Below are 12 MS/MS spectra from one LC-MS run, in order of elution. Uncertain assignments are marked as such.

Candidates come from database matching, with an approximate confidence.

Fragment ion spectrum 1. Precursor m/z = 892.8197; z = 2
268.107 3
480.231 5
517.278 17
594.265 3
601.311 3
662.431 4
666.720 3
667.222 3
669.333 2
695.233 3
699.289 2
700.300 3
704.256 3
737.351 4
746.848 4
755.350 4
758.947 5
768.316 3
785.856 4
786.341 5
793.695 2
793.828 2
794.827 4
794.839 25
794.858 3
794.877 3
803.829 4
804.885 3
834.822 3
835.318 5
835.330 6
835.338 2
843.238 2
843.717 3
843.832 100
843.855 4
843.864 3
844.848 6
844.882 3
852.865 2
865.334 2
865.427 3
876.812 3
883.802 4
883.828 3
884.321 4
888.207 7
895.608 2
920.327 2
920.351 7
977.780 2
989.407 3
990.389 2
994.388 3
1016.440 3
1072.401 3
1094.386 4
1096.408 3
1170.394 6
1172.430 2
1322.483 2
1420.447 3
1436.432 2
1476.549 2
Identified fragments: 517.278 y5 | 666.720 y11++ | 667.222 y11++ iso1 | 843.832 parent-H3PO4++ | 883.802 parent-H2O++ | 884.321 parent-NH3++ | 920.351 b8 | 1094.386 y9 | 1170.394 b10-H3PO4 | 1436.432 b12
Peptide call: HEVSAS[Phospho]TQS[Phospho]T[Phospho]PASSR
Certainty: very weak
Not ruled out: HEVS[Phospho]ASTQS[Phospho]T[Phospho]PASSR (very weak)
Positional isomers that this scan does not fully resolve.

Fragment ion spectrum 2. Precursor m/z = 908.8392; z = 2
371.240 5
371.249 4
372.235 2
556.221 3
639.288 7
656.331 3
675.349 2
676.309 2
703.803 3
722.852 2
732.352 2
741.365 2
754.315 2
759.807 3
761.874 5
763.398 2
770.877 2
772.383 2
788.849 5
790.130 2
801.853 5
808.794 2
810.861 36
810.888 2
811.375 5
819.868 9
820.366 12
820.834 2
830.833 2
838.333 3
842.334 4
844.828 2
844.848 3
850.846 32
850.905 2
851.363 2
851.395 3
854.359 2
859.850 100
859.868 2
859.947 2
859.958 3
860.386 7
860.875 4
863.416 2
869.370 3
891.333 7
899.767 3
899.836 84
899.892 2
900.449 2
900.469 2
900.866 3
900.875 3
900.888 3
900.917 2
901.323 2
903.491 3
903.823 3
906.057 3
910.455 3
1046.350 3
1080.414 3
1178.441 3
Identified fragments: 371.240 y3 | 639.288 y5 | 656.331 y6-H3PO4 | 676.309 y11-H3PO4++ | 754.315 y6 | 759.807 y12-H3PO4++ | 808.794 y12++ | 859.850 parent-H3PO4++ | 899.836 parent-H2O++ | 1046.350 b8-NH3 | 1080.414 b9-H3PO4
Peptide call: EAS[Phospho]RES[Phospho]SRDTS[Phospho]PVR
Certainty: very weak
Not ruled out: EAS[Phospho]RESS[Phospho]RDTS[Phospho]PVR (very weak)
Positional isomers that this scan does not fully resolve.

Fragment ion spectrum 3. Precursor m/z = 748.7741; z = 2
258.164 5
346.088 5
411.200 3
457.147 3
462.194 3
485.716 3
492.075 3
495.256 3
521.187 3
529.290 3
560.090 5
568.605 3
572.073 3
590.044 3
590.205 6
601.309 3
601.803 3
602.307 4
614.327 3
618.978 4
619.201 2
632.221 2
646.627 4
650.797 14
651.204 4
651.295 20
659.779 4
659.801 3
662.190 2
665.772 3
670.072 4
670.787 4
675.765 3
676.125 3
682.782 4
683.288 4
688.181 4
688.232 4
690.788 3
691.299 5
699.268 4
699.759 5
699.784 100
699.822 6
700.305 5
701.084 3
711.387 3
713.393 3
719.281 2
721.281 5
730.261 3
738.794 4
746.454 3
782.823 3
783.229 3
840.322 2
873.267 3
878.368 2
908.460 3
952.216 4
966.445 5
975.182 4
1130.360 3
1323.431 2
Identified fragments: 521.187 b4-H3PO4 | 614.327 y6 | 688.181 b5-H3PO4 | 699.784 parent-H3PO4++ | 711.387 y7 | 878.368 y8 | 908.460 y9-H3PO4
Peptide call: S[Phospho]RS[Phospho]QS[Phospho]PSPSPAR
Certainty: moderate
Not ruled out: none

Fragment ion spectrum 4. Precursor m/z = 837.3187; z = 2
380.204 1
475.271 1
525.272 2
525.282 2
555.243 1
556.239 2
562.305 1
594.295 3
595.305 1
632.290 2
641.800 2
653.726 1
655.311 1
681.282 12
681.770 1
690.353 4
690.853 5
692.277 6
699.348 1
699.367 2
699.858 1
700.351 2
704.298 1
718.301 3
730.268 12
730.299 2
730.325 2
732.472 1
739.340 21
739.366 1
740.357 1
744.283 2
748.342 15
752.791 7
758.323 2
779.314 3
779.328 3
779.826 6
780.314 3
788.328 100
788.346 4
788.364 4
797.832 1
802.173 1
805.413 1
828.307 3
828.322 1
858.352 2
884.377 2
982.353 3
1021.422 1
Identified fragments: no assignments
Peptide call: not identified

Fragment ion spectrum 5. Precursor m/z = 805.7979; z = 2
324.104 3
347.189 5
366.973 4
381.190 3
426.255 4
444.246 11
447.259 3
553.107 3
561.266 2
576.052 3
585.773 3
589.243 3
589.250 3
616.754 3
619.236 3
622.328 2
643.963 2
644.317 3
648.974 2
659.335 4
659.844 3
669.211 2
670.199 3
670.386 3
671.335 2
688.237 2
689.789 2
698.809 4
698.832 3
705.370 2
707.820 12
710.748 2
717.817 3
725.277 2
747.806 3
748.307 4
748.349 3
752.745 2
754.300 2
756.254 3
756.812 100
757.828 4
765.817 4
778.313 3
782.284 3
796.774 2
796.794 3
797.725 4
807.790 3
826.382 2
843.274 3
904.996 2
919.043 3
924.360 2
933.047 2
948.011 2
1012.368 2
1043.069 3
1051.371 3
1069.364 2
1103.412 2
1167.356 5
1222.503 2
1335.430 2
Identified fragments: 324.104 b2 | 347.189 y3 | 444.246 y4 | 589.250 b5-H3PO4 | 619.236 b11-H3PO4++ | 669.211 b5-H2O | 670.199 b5-NH3 | 756.812 parent-H3PO4++ | 796.794 parent-H2O++ | 826.382 y8-H3PO4 | 843.274 b7-H3PO4 | 924.360 y8 | 1069.364 b9-H3PO4 | 1167.356 b9 | 1335.430 b11
Peptide call: RS[Phospho]PS[Phospho]VSS[Phospho]PEPAEK
Certainty: weak
Not ruled out: RS[Phospho]PS[Phospho]VS[Phospho]SPEPAEK (weak)
Positional isomers that this scan does not fully resolve.

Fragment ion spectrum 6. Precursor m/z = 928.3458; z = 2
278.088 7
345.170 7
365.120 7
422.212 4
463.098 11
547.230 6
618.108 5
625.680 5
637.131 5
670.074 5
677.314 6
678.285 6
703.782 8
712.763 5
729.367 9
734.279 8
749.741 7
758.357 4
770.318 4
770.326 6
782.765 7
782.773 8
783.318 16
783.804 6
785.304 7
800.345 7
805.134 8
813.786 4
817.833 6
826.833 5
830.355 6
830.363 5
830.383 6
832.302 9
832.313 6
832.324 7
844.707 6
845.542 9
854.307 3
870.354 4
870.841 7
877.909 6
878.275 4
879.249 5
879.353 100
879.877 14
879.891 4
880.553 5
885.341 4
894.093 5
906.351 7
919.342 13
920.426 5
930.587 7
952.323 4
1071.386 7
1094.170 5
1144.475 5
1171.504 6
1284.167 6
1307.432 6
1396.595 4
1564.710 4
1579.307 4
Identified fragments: 278.088 b2-H2O | 345.170 y4-H2O | 365.120 b3-H3PO4 | 463.098 b3 | 678.285 y7 | 782.773 b13++ | 783.318 b14-H3PO4++ | 785.304 b6 | 826.833 b15-H3PO4++ | 832.302 b14++ | 854.307 b7-H3PO4 | 879.353 parent-H3PO4++ | 919.342 parent-H2O++ | 1071.386 y10 | 1307.432 b10
Peptide call: S[Phospho]KS[Phospho]PPKS[Phospho]PEEEGAVSS
Certainty: very strong
Not ruled out: none
Formula: C67H113N18O37P3
Order not shown by the fragments: S1-S3, P4-K6, S7-E9, E11-A13

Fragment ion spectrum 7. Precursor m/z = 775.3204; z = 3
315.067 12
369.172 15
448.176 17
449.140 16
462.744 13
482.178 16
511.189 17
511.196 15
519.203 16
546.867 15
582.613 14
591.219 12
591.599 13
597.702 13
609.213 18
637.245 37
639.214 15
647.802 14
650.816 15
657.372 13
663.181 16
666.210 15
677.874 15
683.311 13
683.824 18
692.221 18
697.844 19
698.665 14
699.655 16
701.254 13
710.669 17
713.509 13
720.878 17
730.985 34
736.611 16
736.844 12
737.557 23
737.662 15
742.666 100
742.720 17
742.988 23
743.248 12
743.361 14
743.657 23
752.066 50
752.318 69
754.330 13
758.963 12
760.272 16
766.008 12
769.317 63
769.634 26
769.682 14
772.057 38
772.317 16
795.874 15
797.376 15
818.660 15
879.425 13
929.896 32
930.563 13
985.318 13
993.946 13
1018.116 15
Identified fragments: 449.140 b4-NH3 | 647.802 y10++ | 657.372 y5 | 683.311 y11++ | 742.666 parent-H3PO4+++ | 769.317 parent-H2O+++ | 769.634 parent-NH3+++ | 795.874 y13++ | 929.896 y15++
Peptide call: QGS[Phospho]ITS[Phospho]PQANEQS[Phospho]VTPQRR
Certainty: very weak
Not ruled out: QGS[Phospho]ITS[Phospho]PQANEQSVT[Phospho]PQRR (very weak)
Positional isomers that this scan does not fully resolve.

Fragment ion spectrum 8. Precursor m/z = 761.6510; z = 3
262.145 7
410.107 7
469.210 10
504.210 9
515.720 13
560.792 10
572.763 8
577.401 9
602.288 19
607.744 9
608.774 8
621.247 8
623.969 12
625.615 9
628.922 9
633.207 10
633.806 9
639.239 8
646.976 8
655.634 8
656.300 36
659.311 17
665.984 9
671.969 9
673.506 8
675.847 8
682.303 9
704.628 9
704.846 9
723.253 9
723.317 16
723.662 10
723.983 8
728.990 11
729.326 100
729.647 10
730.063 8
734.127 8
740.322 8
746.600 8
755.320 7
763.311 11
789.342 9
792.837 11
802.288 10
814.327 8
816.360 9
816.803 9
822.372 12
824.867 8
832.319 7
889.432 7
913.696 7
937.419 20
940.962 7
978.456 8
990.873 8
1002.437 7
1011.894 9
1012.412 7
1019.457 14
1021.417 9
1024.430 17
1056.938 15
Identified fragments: 410.107 b4 | 469.210 y8++ | 504.210 y9-NH3++ | 602.288 y5 | 621.247 b13-H2O++ | 659.311 y6 | 682.303 b15-H3PO4++ | 704.628 y20+++ | 728.990 parent-H3PO4+++ | 789.342 y14++ | 816.360 y15-NH3++ | 822.372 y7 | 824.867 y15++ | 832.319 b17-H2O++ | 937.419 y8 | 1011.894 y19-H2O++ | 1012.412 y19-NH3++ | 1024.430 y9
Peptide call: GNAS[Phospho]PGAATHDSLSDYGPQDSR
Certainty: strong
Not ruled out: none
Formula: C89H136N29O40P
Order not shown by the fragments: G1-N2, A3-S4, P5-A7, T9-L13, P18-R22

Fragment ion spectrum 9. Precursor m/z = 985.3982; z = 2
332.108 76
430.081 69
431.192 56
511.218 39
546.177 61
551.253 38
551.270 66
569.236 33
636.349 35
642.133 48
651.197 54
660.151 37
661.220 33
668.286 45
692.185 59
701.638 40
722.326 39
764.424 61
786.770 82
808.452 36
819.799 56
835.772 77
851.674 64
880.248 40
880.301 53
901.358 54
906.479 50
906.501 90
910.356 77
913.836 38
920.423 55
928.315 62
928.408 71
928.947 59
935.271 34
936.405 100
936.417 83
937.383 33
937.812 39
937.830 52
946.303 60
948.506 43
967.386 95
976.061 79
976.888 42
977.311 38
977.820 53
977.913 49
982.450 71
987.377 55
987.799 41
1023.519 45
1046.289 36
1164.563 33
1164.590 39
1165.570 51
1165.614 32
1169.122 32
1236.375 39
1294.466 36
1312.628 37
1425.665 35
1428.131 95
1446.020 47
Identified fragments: 332.108 y3-H3PO4 | 430.081 y3 | 636.349 b6 | 642.133 y5-NH3 | 786.770 y14++ | 906.479 b10 | 910.356 b17-NH3++ | 935.271 y7 | 936.405 parent-H3PO4++ | 976.888 parent-NH3++ | 1046.289 y8-H2O | 1164.563 b12 | 1425.665 b14
Peptide call: GVIQHTGAAAEEFNDDT[Phospho]D
Certainty: moderate
Not ruled out: none

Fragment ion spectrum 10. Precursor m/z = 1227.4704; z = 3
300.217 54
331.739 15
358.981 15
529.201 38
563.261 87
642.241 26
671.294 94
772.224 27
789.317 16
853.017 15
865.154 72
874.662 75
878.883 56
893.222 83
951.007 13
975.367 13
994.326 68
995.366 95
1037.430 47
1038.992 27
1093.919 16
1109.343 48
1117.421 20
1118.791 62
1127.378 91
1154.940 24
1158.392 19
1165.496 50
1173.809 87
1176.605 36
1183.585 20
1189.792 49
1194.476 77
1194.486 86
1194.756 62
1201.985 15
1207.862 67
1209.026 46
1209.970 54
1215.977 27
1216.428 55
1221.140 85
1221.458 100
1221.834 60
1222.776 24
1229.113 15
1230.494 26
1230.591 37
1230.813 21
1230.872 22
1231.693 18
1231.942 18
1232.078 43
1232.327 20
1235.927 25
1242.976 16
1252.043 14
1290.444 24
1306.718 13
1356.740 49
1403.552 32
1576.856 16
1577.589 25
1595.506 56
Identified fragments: no assignments
Peptide call: unassigned

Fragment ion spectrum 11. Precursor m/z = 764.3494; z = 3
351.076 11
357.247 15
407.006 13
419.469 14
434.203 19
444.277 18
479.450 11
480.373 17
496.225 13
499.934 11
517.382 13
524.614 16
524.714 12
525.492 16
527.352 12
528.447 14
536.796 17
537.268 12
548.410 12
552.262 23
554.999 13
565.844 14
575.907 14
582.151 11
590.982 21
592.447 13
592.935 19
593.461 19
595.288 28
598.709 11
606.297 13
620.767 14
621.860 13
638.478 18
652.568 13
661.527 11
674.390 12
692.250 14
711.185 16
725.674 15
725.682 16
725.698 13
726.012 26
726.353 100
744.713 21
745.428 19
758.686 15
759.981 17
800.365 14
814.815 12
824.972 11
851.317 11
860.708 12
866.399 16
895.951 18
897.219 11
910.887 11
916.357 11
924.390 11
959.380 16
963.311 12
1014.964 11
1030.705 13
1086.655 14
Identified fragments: 357.247 y3 | 444.277 y4 | 595.288 b5 | 674.390 y6 | 745.428 y7 | 758.686 parent-NH3+++ | 800.365 y15++ | 866.399 b8 | 924.390 b17++ | 959.380 b18-NH3++
Peptide call: TEHQVPSSVSS[Phospho]PDDAMVSPLK
Certainty: weak
Not ruled out: TEHQVPSSVS[Phospho]SPDDAMVSPLK (very weak)
Positional isomers that this scan does not fully resolve.

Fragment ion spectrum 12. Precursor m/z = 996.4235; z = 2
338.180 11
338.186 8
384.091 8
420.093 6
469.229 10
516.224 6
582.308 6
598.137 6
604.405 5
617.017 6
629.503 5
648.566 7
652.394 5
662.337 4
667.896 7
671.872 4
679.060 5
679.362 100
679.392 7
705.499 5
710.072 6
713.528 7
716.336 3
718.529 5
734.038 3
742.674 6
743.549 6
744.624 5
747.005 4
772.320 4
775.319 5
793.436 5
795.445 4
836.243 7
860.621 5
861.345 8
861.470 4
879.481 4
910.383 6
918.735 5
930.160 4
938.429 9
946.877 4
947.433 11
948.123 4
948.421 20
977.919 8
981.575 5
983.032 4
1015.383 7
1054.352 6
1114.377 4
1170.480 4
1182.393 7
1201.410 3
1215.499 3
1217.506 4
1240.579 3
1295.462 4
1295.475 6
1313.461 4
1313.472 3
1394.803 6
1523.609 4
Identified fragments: 338.180 y2 | 469.229 y3 | 516.224 b5 | 582.308 y4 | 662.337 y5-NH3 | 679.362 y5 | 861.470 y7-H2O | 879.481 y7 | 910.383 y15++ | 947.433 parent-H3PO4++ | 1015.383 b10-H3PO4 | 1182.393 b11-H2O | 1215.499 b12-H3PO4 | 1295.462 b12-H2O | 1313.472 b12 | 1523.609 b14
Peptide call: TAVEDAS[Phospho]DDESIPIMYR
Certainty: strong
Not ruled out: none
Formula: C80H127N20O35PS
Order not shown by the fragments: T1-A2, V3-D5, A6-E10, S11-I12, Y16-R17

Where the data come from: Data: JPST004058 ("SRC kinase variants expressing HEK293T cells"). Source species: Homo sapiens. Sample details: strain: HEK293T; material: cell lysate; extract: TiO2 phosphopeptide enrichment. Peptides were produced with trypsin as the protease.